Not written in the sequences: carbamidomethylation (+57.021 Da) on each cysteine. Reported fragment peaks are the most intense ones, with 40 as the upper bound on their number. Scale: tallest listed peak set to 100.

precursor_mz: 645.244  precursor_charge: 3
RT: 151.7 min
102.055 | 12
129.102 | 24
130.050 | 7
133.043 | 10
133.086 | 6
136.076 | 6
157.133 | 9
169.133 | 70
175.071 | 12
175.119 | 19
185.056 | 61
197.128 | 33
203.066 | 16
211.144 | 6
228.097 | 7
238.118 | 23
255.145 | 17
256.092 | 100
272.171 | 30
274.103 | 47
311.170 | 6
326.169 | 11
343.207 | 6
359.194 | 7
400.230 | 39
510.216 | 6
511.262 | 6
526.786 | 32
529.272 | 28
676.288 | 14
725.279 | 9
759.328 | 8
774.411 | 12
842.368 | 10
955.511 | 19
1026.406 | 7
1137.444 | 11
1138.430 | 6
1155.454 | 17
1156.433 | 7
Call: DSAIPVES(+79.97)DT(+79.97)DDEGAPR (secure, 99%)
Modifications: phosphorylation on S8 and phosphorylation on T10 | Formula: C71H114N20O39P2 | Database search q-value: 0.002 | Source protein: 60S ribosomal export protein NMD3 (NMD3, Q96D46) | Species: Homo sapiens | Order not fixed by the main ion series: D1-S2, I4-T10
Assigned peaks:
| m/z | ion |
|---|---|
| 102.06 | imm. E |
| 169.13 | internal PV-CO |
| 175.07 | a2 |
| 175.12 | y1 |
| 185.06 | b2-H2O |
| 197.13 | internal PV |
| 203.07 | b2 |
| 211.14 | internal IP |
| 255.15 | y2-NH3 |
| 256.09 | b3-H2O |
| 272.17 | y2 |
| 274.10 | b3 |
| 326.17 | internal PVE |
| 343.21 | y3 |
| 400.23 | y4 |
| 511.26 | y5-H2O |
| 529.27 | y5 |
| 725.28 | y13-H3PO4 2+ |
| 759.33 | y7 |
| 842.37 | y8-H3PO4 |

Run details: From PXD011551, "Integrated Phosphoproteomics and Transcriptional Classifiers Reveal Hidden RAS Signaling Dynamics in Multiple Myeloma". The specimen is from Homo sapiens. Recorded for this sample: health: multiple myeloma; strain: AMO-1; extract: phosphopeptide enrichment (Fe3+-IMAC). Digestion was done with trypsin. Spectra were recorded on Q Exactive Plus using HCD fragmentation.